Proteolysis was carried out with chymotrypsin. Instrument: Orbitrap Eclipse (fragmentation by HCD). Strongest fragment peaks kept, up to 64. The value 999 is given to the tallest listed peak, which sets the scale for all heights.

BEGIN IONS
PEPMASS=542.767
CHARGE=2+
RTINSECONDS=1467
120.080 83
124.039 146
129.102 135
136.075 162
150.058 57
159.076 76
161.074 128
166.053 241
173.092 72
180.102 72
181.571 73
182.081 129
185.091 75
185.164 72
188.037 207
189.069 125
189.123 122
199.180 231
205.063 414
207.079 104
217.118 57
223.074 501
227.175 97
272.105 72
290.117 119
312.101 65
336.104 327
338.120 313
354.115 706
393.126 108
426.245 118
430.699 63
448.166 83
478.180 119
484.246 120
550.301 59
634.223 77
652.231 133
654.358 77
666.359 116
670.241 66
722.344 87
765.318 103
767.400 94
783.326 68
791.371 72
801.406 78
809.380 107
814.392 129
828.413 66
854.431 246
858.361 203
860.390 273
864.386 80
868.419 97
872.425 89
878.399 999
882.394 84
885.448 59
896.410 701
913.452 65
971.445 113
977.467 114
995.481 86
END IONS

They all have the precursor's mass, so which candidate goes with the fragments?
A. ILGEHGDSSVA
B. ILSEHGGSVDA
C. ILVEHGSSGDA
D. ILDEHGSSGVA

A, sequence ILGEHGDSSVA.

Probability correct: 99%
Peak annotations: y2 (189.123), y9 (858.361), y10 (971.445), b2 (227.175), b5 (550.301), b7 (722.344), b8 (809.380), b9 (896.410), b10 (995.481), y8-H2O (783.326), b8-H2O (791.371), b9-H2O (878.399), b10-H2O (977.467), a2 (199.180), a9 (868.419)